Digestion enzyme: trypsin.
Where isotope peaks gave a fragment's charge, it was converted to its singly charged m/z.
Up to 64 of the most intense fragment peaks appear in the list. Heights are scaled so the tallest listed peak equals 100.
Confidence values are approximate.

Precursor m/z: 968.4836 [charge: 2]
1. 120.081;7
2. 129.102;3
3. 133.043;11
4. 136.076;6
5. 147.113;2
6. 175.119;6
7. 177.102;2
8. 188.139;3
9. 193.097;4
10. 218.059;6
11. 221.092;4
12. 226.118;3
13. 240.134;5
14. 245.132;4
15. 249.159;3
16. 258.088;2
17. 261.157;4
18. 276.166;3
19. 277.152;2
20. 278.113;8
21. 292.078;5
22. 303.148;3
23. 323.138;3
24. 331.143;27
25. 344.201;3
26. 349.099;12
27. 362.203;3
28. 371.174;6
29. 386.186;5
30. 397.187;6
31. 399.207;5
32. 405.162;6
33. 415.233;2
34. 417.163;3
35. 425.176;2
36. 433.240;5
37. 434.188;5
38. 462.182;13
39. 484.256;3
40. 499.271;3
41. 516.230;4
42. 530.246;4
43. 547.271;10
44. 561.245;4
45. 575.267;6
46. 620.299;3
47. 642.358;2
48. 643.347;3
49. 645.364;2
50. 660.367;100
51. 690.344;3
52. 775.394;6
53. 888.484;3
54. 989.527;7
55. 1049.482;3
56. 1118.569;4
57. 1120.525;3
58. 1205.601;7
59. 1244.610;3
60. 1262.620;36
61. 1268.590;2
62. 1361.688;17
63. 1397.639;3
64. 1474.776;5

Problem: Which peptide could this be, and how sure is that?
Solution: LGC[Carbamidomethyl]MLVGSETIDPSTVTR
Match probability: 0.99

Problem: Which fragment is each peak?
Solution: 660.367 (y6) | 1262.620 (y12) | 331.143 (b3) | 1361.688 (y13) | 462.182 (b4) | 349.099 (int(GC[Carbamidomethyl]M)) | 133.043 (Imm-C(cam)) | 547.271 (a5) | 989.527 (y9) | 1205.601 (y11) | 575.267 (b5) | 218.059 (int(GC[Carbamidomethyl])) | 175.119 (y1) | 405.162 (int(C[Carbamidomethyl]ML)) | 775.394 (y7) | 434.188 (a4) | 292.078 (int(C[Carbamidomethyl]M)) | 1474.776 (y14) | 245.132 (int(ML)) | 1118.569 (y10) | 1244.610 (y12-H2O) | 303.148 (a3) | 276.166 (y2) | 888.484 (y8) | 344.201 (int(MLV)) | 642.358 (y6-H2O)